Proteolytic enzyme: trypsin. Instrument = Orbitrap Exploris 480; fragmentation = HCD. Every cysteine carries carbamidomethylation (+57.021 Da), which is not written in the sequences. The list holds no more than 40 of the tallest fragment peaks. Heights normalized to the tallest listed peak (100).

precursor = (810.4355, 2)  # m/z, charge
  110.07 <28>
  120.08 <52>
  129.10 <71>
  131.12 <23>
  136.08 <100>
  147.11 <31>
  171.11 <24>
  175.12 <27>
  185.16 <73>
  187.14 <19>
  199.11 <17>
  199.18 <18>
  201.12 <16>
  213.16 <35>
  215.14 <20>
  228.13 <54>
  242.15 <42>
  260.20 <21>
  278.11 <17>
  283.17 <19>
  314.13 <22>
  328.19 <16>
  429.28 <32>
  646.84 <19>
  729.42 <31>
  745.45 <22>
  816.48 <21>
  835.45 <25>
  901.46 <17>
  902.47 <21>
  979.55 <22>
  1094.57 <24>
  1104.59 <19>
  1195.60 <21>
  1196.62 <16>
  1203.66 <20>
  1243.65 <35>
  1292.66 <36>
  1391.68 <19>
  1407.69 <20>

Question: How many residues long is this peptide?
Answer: Residues: 15.

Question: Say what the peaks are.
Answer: 147.11 y1+ +K; 260.20 y2+ +I; 745.45 y7+; 816.48 y8+ +A; 979.55 y9+ +Y; 1094.57 y10+ +D; 1195.60 y11+ +T; 1292.66 y12+ +P; 646.84 y12++; 1407.69 y13+ +D; 213.16 b2+ +IV; 328.19 b3+ +D; 129.10 y1-H2O+; 185.16 a2+; 314.13 internal DPT; 136.08 imm Y

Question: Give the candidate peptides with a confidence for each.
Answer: IVDPTDYASVVAEIK
Conf.: confident
Other contenders: none in contention

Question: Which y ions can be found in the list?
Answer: y1, y2, y7, y8, y9, y10, y11, y12 and y13.

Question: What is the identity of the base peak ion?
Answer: m/z 136.08 is due to imm Y, that is, the immonium ion of tyrosine.

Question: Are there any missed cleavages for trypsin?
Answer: There are none.